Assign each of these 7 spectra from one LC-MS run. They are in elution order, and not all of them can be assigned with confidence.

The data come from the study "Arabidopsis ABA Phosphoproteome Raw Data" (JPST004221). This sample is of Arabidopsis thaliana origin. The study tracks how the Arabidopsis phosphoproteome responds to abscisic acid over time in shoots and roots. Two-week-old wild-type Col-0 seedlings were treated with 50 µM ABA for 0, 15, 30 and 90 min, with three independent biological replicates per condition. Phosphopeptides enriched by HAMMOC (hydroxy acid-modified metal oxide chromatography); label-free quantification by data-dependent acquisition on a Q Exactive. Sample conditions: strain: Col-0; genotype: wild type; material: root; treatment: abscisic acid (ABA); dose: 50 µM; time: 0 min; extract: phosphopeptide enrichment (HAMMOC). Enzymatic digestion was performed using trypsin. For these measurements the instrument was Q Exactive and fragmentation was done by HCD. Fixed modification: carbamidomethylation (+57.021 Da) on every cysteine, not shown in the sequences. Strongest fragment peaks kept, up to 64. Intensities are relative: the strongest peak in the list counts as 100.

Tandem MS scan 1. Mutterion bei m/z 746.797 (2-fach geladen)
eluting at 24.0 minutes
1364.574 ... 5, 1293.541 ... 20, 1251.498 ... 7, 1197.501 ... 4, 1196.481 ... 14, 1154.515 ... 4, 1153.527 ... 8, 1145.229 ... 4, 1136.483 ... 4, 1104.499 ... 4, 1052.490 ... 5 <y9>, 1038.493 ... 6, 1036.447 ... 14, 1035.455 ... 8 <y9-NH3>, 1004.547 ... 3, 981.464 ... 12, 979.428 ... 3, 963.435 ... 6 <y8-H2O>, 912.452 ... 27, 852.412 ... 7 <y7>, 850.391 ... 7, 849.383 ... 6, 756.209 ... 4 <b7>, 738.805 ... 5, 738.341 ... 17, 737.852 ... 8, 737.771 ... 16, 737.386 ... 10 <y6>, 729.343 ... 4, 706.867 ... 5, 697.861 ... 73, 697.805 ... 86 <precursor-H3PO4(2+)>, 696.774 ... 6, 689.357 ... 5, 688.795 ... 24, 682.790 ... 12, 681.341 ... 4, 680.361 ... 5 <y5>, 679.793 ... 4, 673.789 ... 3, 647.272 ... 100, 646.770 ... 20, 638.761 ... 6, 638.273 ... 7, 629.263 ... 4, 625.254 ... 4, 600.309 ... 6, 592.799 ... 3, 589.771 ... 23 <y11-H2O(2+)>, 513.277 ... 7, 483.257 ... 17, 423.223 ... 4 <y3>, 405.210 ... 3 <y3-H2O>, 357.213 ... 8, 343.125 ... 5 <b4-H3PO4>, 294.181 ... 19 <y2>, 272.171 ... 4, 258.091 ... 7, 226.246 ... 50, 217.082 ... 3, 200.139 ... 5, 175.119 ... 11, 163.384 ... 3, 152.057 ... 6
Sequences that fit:
#1 T(+79.97)N(+0.98)GSAEDGEKEFK, 0.80

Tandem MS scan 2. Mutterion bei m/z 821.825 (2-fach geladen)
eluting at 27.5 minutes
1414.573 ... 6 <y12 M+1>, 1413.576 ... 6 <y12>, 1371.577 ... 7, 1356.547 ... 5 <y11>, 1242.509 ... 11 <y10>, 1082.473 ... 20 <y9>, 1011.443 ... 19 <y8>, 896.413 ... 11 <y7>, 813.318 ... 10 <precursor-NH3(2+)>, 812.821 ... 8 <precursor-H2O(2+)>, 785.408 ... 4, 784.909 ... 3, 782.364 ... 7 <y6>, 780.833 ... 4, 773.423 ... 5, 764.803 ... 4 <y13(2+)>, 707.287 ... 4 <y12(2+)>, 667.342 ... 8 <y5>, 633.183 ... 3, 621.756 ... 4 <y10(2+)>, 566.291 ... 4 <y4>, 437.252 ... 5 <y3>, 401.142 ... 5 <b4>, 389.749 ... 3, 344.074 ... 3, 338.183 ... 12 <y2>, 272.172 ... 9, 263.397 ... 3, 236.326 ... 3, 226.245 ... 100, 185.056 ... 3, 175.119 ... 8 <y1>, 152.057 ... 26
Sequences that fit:
#1 NN(+0.98)GNCADNDTEVYR, 0.75
#2 N(+0.98)NGNCADNDTEVYR, 0.15

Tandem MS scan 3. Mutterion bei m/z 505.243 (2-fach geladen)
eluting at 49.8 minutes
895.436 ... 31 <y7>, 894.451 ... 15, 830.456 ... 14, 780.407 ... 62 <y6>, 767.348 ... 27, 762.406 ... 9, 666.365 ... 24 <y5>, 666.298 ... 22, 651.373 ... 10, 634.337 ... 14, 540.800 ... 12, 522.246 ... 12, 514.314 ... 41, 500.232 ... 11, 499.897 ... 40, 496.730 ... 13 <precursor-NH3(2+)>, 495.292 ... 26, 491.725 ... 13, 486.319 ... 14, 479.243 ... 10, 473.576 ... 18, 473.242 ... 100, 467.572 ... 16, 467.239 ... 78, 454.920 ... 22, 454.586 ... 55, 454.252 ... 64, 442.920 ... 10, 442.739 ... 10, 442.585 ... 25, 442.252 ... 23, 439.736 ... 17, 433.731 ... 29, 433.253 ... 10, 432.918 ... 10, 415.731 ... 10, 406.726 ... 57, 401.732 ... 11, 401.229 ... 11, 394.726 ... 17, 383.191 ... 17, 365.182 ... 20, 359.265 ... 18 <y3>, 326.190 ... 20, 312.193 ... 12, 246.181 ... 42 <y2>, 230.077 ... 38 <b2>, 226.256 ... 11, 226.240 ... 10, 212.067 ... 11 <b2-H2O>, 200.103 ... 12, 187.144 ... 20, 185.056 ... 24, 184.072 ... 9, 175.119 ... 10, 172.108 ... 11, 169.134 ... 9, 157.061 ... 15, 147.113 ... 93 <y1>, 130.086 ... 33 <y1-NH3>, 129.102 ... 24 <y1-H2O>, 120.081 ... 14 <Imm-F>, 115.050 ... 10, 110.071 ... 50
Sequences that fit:
#1 NN(+0.98)NCFLVK, 0.85
#2 N(+0.98)NNCFLVK, 0.15
These differ only in where the modification sits.

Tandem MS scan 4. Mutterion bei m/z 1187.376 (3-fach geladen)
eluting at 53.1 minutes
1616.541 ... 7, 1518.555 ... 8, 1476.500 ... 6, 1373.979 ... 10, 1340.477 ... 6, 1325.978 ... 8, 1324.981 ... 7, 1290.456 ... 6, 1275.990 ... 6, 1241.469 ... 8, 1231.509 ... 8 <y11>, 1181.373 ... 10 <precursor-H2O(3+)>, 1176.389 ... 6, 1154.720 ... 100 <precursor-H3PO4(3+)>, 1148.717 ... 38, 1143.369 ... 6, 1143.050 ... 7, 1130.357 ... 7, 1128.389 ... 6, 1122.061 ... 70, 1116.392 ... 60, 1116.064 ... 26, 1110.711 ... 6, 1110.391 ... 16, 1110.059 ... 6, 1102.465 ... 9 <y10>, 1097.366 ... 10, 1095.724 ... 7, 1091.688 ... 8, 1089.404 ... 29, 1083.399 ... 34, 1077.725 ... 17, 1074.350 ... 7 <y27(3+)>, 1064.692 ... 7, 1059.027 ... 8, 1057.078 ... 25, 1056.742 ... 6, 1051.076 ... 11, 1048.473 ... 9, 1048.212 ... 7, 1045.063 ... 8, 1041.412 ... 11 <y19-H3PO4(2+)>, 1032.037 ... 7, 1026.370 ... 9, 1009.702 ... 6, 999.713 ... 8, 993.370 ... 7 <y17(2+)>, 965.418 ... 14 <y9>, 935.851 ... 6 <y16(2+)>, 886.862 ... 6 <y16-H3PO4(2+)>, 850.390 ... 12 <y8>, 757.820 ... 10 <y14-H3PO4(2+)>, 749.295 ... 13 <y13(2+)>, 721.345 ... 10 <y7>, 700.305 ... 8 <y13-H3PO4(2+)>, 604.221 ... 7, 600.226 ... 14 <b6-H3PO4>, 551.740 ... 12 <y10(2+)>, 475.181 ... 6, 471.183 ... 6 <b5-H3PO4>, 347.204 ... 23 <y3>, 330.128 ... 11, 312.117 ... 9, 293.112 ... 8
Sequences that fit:
#1 TAS(+79.97)NDESS(+79.97)S(+79.97)FDGHDEEDS(+79.97)VEHDESTADTAR, 0.15
#2 TAS(+79.97)NDES(+79.97)S(+79.97)SFDGHDEEDS(+79.97)VEHDESTADTAR, 0.15
#3 T(+79.97)ASNDESS(+79.97)S(+79.97)FDGHDEEDS(+79.97)VEHDESTADTAR, 0.15
#4 T(+79.97)ASNDES(+79.97)S(+79.97)SFDGHDEEDS(+79.97)VEHDESTADTAR, 0.15
These differ only in where the modification sits.

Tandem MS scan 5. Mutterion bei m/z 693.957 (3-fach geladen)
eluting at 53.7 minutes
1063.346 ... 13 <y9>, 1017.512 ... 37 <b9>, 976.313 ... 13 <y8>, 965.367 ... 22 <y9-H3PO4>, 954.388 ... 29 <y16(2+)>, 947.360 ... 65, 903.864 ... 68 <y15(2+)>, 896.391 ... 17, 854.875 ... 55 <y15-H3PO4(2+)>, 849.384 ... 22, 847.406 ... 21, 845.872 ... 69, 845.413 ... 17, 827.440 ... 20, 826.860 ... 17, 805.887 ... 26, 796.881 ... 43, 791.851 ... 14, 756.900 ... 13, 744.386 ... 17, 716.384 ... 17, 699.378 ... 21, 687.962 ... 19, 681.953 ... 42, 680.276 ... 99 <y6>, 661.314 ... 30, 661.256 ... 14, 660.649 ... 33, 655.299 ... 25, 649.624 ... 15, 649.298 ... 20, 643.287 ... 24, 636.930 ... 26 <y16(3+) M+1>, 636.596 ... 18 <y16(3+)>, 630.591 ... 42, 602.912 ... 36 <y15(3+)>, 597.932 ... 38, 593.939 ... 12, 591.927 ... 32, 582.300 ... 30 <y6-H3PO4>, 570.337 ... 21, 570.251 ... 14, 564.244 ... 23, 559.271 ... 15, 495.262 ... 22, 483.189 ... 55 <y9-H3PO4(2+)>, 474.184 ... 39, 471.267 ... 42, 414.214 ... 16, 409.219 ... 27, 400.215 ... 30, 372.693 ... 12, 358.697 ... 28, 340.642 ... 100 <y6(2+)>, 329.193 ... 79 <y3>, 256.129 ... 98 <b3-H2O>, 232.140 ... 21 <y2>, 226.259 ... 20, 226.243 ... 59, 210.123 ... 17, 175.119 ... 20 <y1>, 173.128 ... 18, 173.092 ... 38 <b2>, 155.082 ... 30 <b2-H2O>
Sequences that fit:
#1 ATTPIRS(+79.97)PISS(+79.97)EPSS(+79.97)PGR, 0.70
#2 ATTPIRS(+79.97)PISS(+79.97)EPS(+79.97)SPGR, 0.10
#3 ATTPIRS(+79.97)PIS(+79.97)SEPSS(+79.97)PGR, 0.05
These differ only in where the modification sits.

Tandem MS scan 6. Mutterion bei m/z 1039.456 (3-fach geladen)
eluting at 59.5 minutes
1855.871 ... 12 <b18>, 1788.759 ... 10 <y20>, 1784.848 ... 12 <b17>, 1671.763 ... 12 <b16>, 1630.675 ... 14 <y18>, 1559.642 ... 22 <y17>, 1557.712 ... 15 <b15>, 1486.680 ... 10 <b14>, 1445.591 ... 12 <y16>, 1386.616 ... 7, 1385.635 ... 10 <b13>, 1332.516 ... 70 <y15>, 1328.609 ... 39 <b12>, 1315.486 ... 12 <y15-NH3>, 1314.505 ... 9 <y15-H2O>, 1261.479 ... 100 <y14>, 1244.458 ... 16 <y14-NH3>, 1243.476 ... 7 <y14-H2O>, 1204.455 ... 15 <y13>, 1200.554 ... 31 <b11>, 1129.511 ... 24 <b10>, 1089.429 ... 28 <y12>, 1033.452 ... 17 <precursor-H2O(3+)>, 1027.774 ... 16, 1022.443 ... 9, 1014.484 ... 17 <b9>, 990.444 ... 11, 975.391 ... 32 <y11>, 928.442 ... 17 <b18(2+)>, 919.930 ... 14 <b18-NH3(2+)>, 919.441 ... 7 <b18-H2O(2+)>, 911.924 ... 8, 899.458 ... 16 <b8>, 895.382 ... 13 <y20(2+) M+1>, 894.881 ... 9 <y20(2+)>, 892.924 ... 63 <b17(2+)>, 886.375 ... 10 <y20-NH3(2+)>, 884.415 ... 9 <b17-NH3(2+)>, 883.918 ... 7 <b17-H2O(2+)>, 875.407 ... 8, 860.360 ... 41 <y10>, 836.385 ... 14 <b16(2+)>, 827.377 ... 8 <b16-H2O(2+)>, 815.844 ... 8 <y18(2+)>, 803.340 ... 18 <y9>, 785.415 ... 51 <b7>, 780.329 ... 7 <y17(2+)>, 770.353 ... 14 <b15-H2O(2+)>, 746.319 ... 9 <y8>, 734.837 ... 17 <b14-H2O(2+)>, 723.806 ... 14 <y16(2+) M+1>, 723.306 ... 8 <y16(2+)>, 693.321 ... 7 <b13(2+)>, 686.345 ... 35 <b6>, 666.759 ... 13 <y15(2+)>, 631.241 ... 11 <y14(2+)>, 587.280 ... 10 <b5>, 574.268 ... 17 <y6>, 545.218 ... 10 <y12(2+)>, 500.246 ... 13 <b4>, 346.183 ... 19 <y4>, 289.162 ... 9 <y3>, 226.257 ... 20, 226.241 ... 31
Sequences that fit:
#1 DRIDSVVNDDAQGTANLAGDNN(+0.98)GGGDNNGGGR, 0.99

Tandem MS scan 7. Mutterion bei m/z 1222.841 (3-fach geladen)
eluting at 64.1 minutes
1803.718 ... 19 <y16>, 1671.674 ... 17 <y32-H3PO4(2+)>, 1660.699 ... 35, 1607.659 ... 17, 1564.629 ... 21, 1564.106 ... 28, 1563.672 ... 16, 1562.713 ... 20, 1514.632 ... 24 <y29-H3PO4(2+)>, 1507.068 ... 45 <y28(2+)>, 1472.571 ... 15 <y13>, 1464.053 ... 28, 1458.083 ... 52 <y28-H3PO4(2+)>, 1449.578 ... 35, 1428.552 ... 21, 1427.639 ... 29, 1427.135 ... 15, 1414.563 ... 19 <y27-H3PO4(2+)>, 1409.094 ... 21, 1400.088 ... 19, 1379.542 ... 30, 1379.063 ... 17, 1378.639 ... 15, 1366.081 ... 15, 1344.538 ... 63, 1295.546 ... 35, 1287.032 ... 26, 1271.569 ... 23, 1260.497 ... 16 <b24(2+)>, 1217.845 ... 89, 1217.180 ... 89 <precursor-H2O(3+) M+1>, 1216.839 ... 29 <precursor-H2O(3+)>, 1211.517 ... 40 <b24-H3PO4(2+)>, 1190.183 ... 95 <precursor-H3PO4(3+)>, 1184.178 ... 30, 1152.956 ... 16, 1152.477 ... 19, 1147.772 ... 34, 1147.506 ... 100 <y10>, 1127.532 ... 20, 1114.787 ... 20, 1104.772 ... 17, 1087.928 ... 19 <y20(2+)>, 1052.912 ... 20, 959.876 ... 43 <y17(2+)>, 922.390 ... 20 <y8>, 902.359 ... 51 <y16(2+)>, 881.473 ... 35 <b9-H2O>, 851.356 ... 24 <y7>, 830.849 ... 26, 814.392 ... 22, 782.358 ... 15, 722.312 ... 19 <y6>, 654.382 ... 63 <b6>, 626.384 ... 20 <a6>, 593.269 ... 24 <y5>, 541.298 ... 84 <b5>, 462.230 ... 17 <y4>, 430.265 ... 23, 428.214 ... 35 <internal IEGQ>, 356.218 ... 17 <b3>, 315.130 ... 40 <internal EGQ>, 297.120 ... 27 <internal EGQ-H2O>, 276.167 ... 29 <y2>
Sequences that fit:
#1 LIEGQISASPAS(+79.97)EEAGQN(+0.98)GHHASS(+79.97)PQAEEMGETR, 0.90